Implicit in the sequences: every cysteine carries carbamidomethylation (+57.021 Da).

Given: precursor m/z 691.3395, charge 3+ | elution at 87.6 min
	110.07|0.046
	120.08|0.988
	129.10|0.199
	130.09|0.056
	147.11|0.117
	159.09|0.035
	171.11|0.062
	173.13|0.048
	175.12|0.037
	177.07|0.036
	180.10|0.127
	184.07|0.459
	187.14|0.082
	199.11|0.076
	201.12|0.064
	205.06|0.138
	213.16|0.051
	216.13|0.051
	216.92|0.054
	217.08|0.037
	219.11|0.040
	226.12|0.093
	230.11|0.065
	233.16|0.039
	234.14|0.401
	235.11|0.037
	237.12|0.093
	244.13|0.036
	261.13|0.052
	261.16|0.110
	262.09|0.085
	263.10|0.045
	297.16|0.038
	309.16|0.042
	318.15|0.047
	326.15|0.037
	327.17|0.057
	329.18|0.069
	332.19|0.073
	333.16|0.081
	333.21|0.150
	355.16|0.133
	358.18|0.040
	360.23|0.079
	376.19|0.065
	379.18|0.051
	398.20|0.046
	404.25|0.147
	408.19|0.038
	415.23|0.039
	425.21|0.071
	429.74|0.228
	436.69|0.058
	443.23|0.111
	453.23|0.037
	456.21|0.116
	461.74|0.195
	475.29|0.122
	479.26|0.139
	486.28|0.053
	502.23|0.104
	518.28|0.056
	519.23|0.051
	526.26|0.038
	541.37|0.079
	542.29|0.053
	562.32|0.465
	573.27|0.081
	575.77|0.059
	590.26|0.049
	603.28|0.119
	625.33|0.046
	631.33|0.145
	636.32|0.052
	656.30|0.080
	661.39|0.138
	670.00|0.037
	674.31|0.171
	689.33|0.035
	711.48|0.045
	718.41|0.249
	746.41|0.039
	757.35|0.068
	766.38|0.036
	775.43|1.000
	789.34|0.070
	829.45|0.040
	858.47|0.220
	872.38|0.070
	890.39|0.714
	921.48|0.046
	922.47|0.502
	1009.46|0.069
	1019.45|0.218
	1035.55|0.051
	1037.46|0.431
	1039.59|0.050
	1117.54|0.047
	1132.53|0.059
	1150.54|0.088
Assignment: TPQEFATDFLM[Oxidation]GGVSAAVSK
Estimated probability: 99%
Runners-up: none
Mods: oxidation on M11
Theoretical neutral mass: 2070.9932 Da
Mass error: +1.7 ppm
Matched intensity: 75%
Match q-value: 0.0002
Residues whose order the peaks leave open: T1-P2, T7-D8
Assignments:
120.08 F immonium
129.10 y1-H2O
130.09 y1-NH3
147.11 y1
171.11 a2
177.07 int. M[Oxidation]G-CO
199.11 b2
205.06 int. M[Oxidation]G
216.13 y2-H2O
217.08 int. TD
219.11 int. FA
226.12 int. PQ
230.11 int. SAA
234.14 y2
235.11 int. DF-CO
244.13 int. GVS
261.13 int. LM[Oxidation]
262.09 int. M[Oxidation]GG
263.10 int. DF
309.16 b3-H2O
318.15 int. LM[Oxidation]G
327.17 b3
329.18 int. VSAA
333.21 y3
355.16 int. PQE
376.19 int. DFL
404.25 y4
408.19 int. FLM[Oxidation]
429.74 y10-CH4SO++
453.23 y10-NH3++
456.21 b4
461.74 y10++
475.29 y5
486.28 y11-CH4SO++
502.23 int. PQEF
518.28 y11++
562.32 y6
573.27 int. PQEFA
603.28 b5
656.30 b6-H2O
661.39 y7
670.00 precursor-CH4SO+++
674.31 b6
718.41 y8
757.35 b7-H2O
775.43 y9
858.47 y10-CH4SO
872.38 b8-H2O
890.39 b8
922.47 y10
1009.46 a9
1019.45 b9-H2O
1035.55 y11
1037.46 b9
1132.53 b10-H2O
1150.54 b10

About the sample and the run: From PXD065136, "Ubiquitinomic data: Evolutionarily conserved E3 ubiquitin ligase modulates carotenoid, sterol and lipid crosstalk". Taxonomy: Phaffia rhodozyma. Sample conditions: strain: CBS 6938; genotype: wild type; material: cells; time: 12 h culture; extract: K-ε-GG ubiquitin remnant peptide enrichment. The peptides result from digestion with trypsin. The peptide ions were fragmented by HCD; the mass spectrometer was Q Exactive HF-X.